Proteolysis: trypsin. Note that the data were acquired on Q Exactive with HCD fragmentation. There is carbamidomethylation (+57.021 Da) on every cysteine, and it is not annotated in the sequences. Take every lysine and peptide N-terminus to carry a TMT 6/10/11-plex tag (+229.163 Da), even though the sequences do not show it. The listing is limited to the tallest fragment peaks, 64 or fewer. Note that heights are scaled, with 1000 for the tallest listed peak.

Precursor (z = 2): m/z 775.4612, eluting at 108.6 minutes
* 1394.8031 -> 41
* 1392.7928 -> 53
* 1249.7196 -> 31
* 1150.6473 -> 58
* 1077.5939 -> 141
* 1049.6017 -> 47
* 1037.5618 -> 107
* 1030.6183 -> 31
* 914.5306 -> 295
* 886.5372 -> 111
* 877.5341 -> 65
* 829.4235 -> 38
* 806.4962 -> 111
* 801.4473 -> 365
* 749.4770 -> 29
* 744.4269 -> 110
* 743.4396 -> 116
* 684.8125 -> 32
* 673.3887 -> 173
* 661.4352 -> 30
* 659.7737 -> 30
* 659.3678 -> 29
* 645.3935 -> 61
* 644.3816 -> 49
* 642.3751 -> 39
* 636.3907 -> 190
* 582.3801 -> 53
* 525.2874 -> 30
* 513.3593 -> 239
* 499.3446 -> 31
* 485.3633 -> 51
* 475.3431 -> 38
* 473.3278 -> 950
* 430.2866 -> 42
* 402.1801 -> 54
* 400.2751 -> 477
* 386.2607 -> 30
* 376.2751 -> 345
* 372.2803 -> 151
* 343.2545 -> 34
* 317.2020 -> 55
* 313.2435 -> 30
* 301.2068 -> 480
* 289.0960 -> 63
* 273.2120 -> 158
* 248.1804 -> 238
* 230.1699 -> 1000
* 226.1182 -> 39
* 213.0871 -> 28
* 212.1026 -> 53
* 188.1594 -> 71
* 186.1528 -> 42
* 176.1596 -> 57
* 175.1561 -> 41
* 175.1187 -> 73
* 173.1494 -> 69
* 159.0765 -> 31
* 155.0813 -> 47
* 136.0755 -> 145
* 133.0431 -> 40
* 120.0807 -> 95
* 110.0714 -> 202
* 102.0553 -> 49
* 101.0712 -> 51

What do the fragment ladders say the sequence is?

The precursor at m/z 775.4612 with charge 2+ has a neutral mass of 1548.908 Da.

Reading the y ions from the C-terminus, with water plus a proton (19.018) as the start:
y1 376.2751: +357.2573 = K(+229.16)
y2 473.3278: +97.0527 = P
y3 636.3907: +163.0629 = Y
y4 749.4770: +113.0863 = L/I
y5 806.4962: +57.0192 = G
y6 877.5341: +71.0379 = A
y7 1037.5618: +160.0277 = C(+57.02)
y8 1150.6473: +113.0855 = L/I
y9 1249.7196: +99.0723 = V
Spacing between the final y ion and MH+: 300.20 = A with the terminal +229.16

In the b series, reading runs from the N-terminus and begins at a proton (1.007):
b1 301.2068: +300.1995 = A with the terminal +229.16
b2 400.2751: +99.0683 = V
b3 513.3593: +113.0842 = L/I
b4 673.3887: +160.0294 = C(+57.02)
b5 744.4269: +71.0382 = A
b6 801.4473: +57.0204 = G
b7 914.5306: +113.0833 = L/I
b8 1077.5939: +163.0633 = Y
Remaining mass between the last b ion and MH+ - H2O: 454.31 = a gap (could be K(+229.16) + P, in either order)

The match is the peptide AVICAGLYPK. Its calculated mass is 1548.910 Da. Telling L from I takes more than these masses.

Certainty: 99%
Fragment annotation:
tag ion: 230.1699
y2: 473.3278
b1: 301.2068
b2: 400.2751
b6: 801.4473
y1: 376.2751
b7: 914.5306
b3: 513.3593
y3: 636.3907
b4: 673.3887
a1: 273.2120
a2: 372.2803
Imm-Y: 136.0755
b8: 1077.5939
a7: 886.5372
y5: 806.4962
b5: 744.4269
y7: 1037.5618
y6: 877.5341
int(CAG): 289.0960
a4: 645.3935
y8: 1150.6473
int(ICAG): 402.1801
a3: 485.3633
a8: 1049.6017
Imm-C(cam): 133.0431
y9: 1249.7196
y4: 749.4770